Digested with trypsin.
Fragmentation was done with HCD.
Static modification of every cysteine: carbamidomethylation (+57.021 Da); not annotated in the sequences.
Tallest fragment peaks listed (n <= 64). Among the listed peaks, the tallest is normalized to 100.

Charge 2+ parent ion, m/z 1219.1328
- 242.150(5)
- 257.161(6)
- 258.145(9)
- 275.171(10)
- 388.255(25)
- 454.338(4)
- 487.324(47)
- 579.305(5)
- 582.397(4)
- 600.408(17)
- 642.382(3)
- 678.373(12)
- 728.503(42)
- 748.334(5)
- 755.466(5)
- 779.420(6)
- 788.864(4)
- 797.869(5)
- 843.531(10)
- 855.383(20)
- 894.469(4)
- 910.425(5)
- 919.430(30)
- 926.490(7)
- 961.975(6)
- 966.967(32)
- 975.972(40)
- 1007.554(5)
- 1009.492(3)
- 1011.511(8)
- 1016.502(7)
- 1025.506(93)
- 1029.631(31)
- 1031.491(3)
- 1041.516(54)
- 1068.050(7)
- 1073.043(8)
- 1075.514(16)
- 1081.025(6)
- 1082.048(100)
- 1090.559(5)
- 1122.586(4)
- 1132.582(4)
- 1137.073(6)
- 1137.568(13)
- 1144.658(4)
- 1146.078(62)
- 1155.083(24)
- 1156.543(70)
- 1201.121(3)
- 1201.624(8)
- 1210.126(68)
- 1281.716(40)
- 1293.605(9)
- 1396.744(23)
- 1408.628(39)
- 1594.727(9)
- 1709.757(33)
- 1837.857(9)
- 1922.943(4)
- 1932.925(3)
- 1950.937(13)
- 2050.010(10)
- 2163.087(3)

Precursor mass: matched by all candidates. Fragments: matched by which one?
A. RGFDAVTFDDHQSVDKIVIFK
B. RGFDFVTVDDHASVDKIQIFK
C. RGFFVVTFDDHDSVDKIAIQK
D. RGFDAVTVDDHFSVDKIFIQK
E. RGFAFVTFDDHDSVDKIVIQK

Choice E, RGFAFVTFDDHDSVDKIVIQK. b and y ions matched to peaks: 2 for A, 1 for B, 7 for C, 7 for D and 32 for E.

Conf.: 0.99
Labelled peaks: [(242.150, "internal-IQ"), (257.161, "y2-H2O+"), (258.145, "y2-NH3+"), (275.171, "y2+"), (388.255, "y3+"), (454.338, "internal-KIVI"), (487.324, "y4+"), (579.305, "b5+"), (600.408, "y5+"), (678.373, "b6+"), (728.503, "y6+"), (748.334, "b13++"), (779.420, "b7+"), (788.864, "b14-H2O++"), (797.869, "b14++"), (843.531, "y7+"), (855.383, "b15++"), (910.425, "b16-H2O++"), (919.430, "b16++"), (926.490, "b8+"), (966.967, "b17-H2O++"), (975.972, "b17++"), (1016.502, "b18-H2O++"), (1025.506, "b18++"), (1029.631, "y9+"), (1041.516, "b9+"), (1073.043, "b19-H2O++"), (1082.048, "b19++"), (1137.073, "b20-H2O++"), (1137.568, "b20-NH3++"), (1144.658, "y10+"), (1146.078, "b20++"), (1156.543, "b10+"), (1210.126, "precursor-H2O++"), (1281.716, "y11+"), (1293.605, "b11+"), (1396.744, "y12+"), (1408.628, "b12+"), (1594.727, "b14+"), (1709.757, "b15+"), (1837.857, "b16+"), (1922.943, "a17+"), (1932.925, "b17-H2O+"), (1950.937, "b17+"), (2050.010, "b18+"), (2163.087, "b19+")]